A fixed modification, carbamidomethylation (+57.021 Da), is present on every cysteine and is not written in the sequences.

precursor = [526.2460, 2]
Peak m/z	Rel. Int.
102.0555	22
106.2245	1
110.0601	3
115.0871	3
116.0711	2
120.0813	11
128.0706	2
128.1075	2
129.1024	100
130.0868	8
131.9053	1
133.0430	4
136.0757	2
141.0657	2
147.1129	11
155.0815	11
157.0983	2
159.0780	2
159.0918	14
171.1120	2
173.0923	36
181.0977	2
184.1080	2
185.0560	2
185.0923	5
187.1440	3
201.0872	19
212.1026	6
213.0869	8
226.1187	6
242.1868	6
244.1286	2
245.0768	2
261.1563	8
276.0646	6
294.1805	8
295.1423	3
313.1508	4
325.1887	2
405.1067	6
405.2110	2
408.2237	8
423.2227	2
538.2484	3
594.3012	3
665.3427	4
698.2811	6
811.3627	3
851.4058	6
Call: AEADAWFNK (99%)
Bond coverage: 6 of 8
Taxon: Cupriavidus necator
Measured neutral mass: 1050.477 Da
Stretches of unproven order: A1-E2, A3-D4
Identified fragments:
- 102.0555: immonium E
- 120.0813: immonium F
- 129.1024: y1-H2O
- 130.0868: y1-NH3
- 147.1129: y1
- 159.0918: immonium W
- 173.0923: a2
- 201.0872: b2
- 244.1286: a3
- 261.1563: y2
- 408.2237: y3
- 594.3012: y4
- 665.3427: y5
- 851.4058: y7

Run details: organism=Cupriavidus necator H16. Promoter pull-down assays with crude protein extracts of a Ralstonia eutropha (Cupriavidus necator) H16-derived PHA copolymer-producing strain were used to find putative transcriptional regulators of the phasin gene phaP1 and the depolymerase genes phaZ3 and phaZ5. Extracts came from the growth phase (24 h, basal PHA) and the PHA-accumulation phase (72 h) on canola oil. The proteins underwent trypsin digestion. Spectrometer: Q Exactive HF. Fragment peaks have been charge-reduced to 1+ wherever their charge could be determined.